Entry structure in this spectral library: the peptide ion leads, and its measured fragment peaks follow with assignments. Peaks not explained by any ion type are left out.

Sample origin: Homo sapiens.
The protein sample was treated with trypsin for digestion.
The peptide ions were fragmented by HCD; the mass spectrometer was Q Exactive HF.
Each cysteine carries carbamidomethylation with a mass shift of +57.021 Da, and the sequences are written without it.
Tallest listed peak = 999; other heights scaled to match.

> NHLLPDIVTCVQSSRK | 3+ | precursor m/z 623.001
mass_to_charge:129.102 h:653 label:y1-H2O,
mass_to_charge:235.083 h:335 label:b2-NH3,
mass_to_charge:252.108 h:488 label:b2,
mass_to_charge:365.189 h:289 label:b3,
mass_to_charge:478.274 h:497 label:b4,
mass_to_charge:605.332 h:393 label:y5,
mass_to_charge:690.345 h:349 label:b6,
mass_to_charge:695.354 h:489 label:y12²⁺,
mass_to_charge:704.402 h:331 label:y6,
mass_to_charge:751.899 h:244 label:y13²⁺,
mass_to_charge:803.435 h:635 label:b7,
mass_to_charge:864.437 h:445 label:y7,
mass_to_charge:965.485 h:999 label:y8
Estimated probability: 99%

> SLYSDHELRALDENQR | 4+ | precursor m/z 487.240
mass_to_charge:136.076 h:530 label:immonium Y,
mass_to_charge:173.129 h:999 label:a2,
mass_to_charge:175.119 h:89 label:y1,
mass_to_charge:201.123 h:105 label:b2,
mass_to_charge:223.108 h:78 label:YS-CO internal,
mass_to_charge:251.105 h:30 label:YS internal,
mass_to_charge:417.220 h:44 label:y3,
mass_to_charge:460.903 h:170 label:y11³⁺,
mass_to_charge:499.251 h:66 label:y12³⁺,
mass_to_charge:501.261 h:40 label:y8²⁺,
mass_to_charge:528.257 h:242 label:y13³⁺,
mass_to_charge:546.263 h:99 label:y4,
mass_to_charge:557.803 h:138 label:y9²⁺,
mass_to_charge:582.612 h:564 label:y14³⁺,
mass_to_charge:622.324 h:153 label:y10²⁺,
mass_to_charge:661.291 h:55 label:y5,
mass_to_charge:690.854 h:242 label:y11²⁺,
mass_to_charge:748.368 h:151 label:y12²⁺,
mass_to_charge:783.372 h:31 label:y13-NH3²⁺,
mass_to_charge:791.884 h:350 label:y13²⁺,
mass_to_charge:873.417 h:39 label:y14²⁺
Estimated probability: 99%

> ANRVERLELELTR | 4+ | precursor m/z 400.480
mass_to_charge:175.119 h:301 label:y1,
mass_to_charge:276.166 h:462 label:y2,
mass_to_charge:363.704 h:120 label:b6²⁺,
mass_to_charge:389.250 h:516 label:y3,
mass_to_charge:484.766 h:999 label:b8²⁺,
mass_to_charge:500.285 h:221 label:y4-H2O,
mass_to_charge:509.960 h:189 label:y12³⁺,
mass_to_charge:518.299 h:164 label:y4,
mass_to_charge:541.314 h:266 label:b9²⁺,
mass_to_charge:605.832 h:284 label:b10²⁺
Estimated probability: 99%

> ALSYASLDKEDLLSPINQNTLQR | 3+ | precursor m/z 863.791
mass_to_charge:183.149 h:217 label:PI-CO internal,
mass_to_charge:185.129 h:101 label:b2,
mass_to_charge:201.123 h:88 label:LS internal,
mass_to_charge:211.144 h:73 label:PI internal,
mass_to_charge:223.107 h:67 label:SY-CO internal,
mass_to_charge:251.101 h:57 label:SY internal,
mass_to_charge:254.150 h:54 label:b3-H2O,
mass_to_charge:272.160 h:56 label:b3,
mass_to_charge:303.176 h:56 label:y2,
mass_to_charge:322.141 h:43 label:SYA internal,
mass_to_charge:325.188 h:61 label:PIN internal,
mass_to_charge:517.305 h:72 label:y4,
mass_to_charge:533.786 h:55 label:y9-NH3²⁺,
mass_to_charge:542.300 h:427 label:y9²⁺,
mass_to_charge:577.304 h:42 label:y10-NH3²⁺,
mass_to_charge:585.813 h:101 label:y10²⁺,
mass_to_charge:593.294 h:47 label:b6,
mass_to_charge:597.283 h:43 label:b11²⁺,
mass_to_charge:631.349 h:144 label:y5,
mass_to_charge:653.819 h:46 label:b12²⁺,
mass_to_charge:759.403 h:148 label:y6,
mass_to_charge:856.419 h:50 label:y7-NH3,
mass_to_charge:873.452 h:579 label:y7,
mass_to_charge:986.532 h:150 label:y8,
mass_to_charge:1033.529 h:39 label:y18-H2O²⁺,
mass_to_charge:1066.552 h:79 label:y9-NH3,
mass_to_charge:1078.551 h:75 label:b10,
mass_to_charge:1083.594 h:999 label:y9,
mass_to_charge:1153.592 h:50 label:y10-NH3,
mass_to_charge:1170.626 h:458 label:y10,
mass_to_charge:1193.579 h:272 label:b11,
mass_to_charge:1283.689 h:86 label:y11,
mass_to_charge:1306.647 h:241 label:b12,
mass_to_charge:1506.765 h:71 label:b14
Estimated probability: 99%